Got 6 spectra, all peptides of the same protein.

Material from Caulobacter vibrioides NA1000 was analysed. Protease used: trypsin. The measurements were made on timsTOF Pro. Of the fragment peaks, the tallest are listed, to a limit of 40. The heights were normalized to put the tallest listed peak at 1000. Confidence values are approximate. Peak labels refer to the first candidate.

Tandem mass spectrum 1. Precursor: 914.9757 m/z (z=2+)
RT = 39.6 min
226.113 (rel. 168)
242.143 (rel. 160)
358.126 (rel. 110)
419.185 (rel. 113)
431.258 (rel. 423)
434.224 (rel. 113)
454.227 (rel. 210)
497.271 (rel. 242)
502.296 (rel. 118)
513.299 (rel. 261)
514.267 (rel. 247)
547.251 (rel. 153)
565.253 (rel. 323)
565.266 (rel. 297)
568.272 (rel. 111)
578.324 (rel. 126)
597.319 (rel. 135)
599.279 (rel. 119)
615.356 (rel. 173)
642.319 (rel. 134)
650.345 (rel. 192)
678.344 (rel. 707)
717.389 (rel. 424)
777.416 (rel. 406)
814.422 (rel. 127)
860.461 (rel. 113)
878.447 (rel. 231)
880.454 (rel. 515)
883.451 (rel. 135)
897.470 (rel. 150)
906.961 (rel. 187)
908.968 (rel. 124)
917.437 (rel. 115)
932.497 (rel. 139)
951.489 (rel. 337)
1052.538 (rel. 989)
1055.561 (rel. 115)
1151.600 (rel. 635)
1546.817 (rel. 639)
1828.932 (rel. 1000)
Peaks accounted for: 431.258 [y4]; 502.296 [y5]; 717.389 [y7]; 880.454 [y8]; 951.489 [y9]; 1052.538 [y10]; 1151.600 [y11]; 565.266 [b5]; 678.344 [b6]; 777.416 [b7]; 878.447 [b8]; 1546.817 [y15-H2O]; 419.185 [b4-H2O]; 547.251 [b5-H2O]; 860.461 [b8-H2O]; 1828.932 [precursor]
Best candidate: YTTAQLVTAYTNANLGK
Confidence in the match: near certain, 99%
Next best: none in contention

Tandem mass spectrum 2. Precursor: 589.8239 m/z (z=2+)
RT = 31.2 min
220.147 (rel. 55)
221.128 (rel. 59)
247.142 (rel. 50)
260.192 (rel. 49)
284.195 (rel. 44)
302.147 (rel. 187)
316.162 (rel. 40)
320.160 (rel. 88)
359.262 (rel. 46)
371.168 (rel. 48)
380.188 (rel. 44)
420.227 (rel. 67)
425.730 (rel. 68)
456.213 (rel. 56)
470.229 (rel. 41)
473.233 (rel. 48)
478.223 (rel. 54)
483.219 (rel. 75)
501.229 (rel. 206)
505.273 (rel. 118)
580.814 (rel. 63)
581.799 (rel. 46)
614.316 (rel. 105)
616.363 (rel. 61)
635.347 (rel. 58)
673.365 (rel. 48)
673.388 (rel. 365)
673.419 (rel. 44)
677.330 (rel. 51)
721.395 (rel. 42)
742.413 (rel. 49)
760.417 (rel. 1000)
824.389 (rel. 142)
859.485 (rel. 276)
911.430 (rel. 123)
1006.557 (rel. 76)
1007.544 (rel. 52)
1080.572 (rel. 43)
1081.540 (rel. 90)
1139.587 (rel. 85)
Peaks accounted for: 260.192 [y2]; 359.262 [y3]; 616.363 [y6]; 673.388 [y7]; 760.417 [y8]; 859.485 [y9]; 1006.557 [y10]; 320.160 [b3]; 742.413 [y8-H2O]; 302.147 [b3-H2O]; 580.814 [precursor-H2O²⁺]; 247.142 [int(FV)]; 284.195 [int(AVI)]
Best candidate: ATFVSGADAVIK
Confidence in the match: near certain, 99%
Next best: none in contention

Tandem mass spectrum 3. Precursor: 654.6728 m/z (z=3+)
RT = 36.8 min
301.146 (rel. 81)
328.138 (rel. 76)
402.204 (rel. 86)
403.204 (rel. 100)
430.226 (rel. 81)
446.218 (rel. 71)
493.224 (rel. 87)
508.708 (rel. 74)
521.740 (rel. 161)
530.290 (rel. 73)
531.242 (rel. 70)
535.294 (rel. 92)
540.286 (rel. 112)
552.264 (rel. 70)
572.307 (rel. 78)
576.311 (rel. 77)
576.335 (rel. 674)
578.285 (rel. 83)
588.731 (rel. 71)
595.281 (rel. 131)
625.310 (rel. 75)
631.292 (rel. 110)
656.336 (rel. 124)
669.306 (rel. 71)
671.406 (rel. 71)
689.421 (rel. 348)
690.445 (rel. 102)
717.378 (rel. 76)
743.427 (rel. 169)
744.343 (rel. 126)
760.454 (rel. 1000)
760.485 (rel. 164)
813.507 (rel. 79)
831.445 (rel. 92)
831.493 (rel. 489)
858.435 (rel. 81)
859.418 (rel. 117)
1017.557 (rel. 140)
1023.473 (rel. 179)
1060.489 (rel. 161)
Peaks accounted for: 576.335 [y5]; 689.421 [y6]; 760.454 [y7]; 831.493 [y8]; 1017.557 [y10]; 831.445 [y17²⁺]; 301.146 [b3]; 402.204 [b4]; 858.435 [b9]; 1060.489 [b11]; 671.406 [y6-H2O]; 743.427 [y7-NH3]
Best candidate: ATQTQTGGLSDAAALTNTLK
Confidence in the match: near certain, 99%
Next best: none in contention

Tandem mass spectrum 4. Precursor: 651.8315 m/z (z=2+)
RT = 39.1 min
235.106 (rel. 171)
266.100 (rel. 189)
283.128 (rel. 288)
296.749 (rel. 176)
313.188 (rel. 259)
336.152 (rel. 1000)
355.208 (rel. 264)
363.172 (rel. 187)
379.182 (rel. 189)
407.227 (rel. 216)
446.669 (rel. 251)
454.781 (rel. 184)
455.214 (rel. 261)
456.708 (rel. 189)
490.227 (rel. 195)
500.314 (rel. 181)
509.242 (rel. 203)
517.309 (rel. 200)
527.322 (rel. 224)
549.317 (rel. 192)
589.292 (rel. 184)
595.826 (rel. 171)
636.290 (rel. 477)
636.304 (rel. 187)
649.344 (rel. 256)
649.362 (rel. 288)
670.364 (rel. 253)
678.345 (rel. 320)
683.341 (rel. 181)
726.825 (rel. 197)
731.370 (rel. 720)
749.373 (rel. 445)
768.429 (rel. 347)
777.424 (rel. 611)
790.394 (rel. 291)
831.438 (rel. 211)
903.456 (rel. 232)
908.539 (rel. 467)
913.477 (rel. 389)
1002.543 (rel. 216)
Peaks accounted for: 283.128 [y2]; 455.214 [y4]; 235.106 [b2]; 336.152 [b3]; 636.304 [b6]; 749.373 [b7]; 649.362 [y6-H2O]; 777.424 [y7-H2O]; 490.227 [b5-H2O]; 731.370 [b7-H2O]; 831.438 [b8-NH3]; 1002.543 [b10-H2O]
Best candidate: AYTTAQLVTAYT
Confidence in the match: near certain, 99%
Next best: none in contention

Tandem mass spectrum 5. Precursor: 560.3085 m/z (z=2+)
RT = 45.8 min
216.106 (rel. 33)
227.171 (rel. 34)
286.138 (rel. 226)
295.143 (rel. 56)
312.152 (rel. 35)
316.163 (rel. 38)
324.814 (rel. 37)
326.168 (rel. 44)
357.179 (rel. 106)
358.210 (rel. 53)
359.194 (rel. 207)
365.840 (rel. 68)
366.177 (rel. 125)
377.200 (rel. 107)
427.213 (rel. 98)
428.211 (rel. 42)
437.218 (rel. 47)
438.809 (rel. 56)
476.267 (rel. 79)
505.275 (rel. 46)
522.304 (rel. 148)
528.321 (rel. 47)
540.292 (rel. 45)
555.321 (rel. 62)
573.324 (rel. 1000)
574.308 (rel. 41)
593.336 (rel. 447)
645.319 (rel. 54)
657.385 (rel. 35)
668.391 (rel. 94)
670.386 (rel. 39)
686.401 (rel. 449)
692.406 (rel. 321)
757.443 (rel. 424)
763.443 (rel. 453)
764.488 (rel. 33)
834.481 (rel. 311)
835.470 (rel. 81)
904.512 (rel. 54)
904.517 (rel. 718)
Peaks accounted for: 522.304 [y4]; 593.336 [y5]; 692.406 [y6]; 763.443 [y7]; 834.481 [y8]; 286.138 [b3]; 357.179 [b4]; 428.211 [b5]; 358.210 [y3-NH3]; 505.275 [y4-NH3]
Best candidate: DVAAAVAFLSR
Confidence in the match: near certain, 99%
Next best: none in contention

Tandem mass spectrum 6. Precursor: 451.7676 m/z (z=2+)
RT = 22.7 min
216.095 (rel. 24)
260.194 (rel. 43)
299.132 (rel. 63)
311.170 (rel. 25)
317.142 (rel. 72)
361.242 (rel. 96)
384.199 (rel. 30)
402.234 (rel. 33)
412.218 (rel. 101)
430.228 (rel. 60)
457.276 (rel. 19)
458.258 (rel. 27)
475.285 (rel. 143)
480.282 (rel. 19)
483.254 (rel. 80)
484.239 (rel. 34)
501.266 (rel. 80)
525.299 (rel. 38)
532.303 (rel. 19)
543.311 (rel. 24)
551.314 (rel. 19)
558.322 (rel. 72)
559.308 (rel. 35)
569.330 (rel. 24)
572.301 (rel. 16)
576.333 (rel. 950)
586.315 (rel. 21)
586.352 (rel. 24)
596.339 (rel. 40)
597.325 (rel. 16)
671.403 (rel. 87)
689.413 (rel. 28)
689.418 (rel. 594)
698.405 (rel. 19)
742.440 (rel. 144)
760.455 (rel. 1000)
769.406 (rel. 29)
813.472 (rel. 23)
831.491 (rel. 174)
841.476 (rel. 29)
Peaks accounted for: 260.194 [y2]; 361.242 [y3]; 475.285 [y4]; 576.333 [y5]; 689.418 [y6]; 760.455 [y7]; 831.491 [y8]; 457.276 [y4-H2O]; 458.258 [y4-NH3]; 558.322 [y5-H2O]; 559.308 [y5-NH3]; 671.403 [y6-H2O]; 742.440 [y7-H2O]; 813.472 [y8-H2O]; 216.095 [int(TN)]; 299.132 [int(TNT-H2O)]; 317.142 [int(TNT)]; 430.228 [int(LTNT)]
Best candidate: AAALTNTLK
Confidence in the match: near certain, 99%
Next best: none in contention

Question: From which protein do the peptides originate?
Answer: S-layer protein (rsaA, P35828).

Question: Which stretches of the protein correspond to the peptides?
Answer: AYTTAQLVTAYT (2-13), YTTAQLVTAYTNANLGK (3-19), ATQTQTGGLSDAAALTNTLK (33-52), AAALTNTLK (44-52), DVAAAVAFLSR (155-165), ATFVSGADAVIK (995-1006).

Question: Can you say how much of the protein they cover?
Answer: Covered residues: 61/1026 (6%).